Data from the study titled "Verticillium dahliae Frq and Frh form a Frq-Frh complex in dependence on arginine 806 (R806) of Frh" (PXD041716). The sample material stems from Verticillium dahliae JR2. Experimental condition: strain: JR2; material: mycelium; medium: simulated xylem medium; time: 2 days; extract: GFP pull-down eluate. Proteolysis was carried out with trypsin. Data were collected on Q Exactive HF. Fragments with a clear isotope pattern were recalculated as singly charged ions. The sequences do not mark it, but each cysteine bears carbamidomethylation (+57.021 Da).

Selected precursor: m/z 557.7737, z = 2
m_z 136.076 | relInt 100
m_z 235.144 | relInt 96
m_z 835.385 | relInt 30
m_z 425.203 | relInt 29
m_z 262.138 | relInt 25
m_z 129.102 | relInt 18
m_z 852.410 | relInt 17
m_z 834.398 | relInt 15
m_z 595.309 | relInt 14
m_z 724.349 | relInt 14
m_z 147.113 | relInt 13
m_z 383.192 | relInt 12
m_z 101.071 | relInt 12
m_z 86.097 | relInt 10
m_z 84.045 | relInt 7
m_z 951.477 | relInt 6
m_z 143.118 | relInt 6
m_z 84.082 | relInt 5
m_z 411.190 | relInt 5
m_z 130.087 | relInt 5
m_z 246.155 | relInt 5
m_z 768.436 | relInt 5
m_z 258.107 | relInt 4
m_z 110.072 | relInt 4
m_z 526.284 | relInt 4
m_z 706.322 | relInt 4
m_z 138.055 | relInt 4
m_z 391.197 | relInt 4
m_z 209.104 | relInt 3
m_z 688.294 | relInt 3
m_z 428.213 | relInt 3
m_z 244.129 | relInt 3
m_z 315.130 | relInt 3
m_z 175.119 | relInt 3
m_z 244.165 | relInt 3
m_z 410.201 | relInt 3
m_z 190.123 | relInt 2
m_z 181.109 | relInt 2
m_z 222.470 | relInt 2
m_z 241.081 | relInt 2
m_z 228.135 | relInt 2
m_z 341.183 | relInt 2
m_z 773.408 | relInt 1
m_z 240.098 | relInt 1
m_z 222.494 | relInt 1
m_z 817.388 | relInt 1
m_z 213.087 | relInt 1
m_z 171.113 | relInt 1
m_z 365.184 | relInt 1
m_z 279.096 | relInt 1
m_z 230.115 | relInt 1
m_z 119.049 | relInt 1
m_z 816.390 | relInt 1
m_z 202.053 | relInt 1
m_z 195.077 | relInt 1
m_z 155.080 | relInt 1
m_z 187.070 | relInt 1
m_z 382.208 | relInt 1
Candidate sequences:
1. YVQEGIYDK	99%
PTMs: none | Formula: C51H75N11O17 | Theoretical neutral mass: 1113.5342 Da | Precursor error: -1.2 ppm | Bonds covered: 7 of 8 | Taxon: Verticillium dahliae
Peak identities:
  84.05 imm E-H2O
  84.08 imm K-NH3
  86.10 imm L/I
  101.07 imm Q
  129.10 y1-H2O
  130.09 y1-NH3
  136.08 imm Y
  143.12 internal-GI-CO
  147.11 y1
  171.11 internal-GI
  187.07 internal-EG
  228.14 internal-VQ
  230.12 internal-QE-CO
  235.14 a2
  240.10 internal-QE-H2O
  244.13 y2-H2O
  258.11 internal-QE
  262.14 y2
  279.10 internal-YD
  315.13 internal-QEG
  391.20 b3
  425.20 y3
  428.21 internal-QEGI
  595.31 y5
  724.35 y6
  834.40 y7-H2O
  852.41 y7
  951.48 y8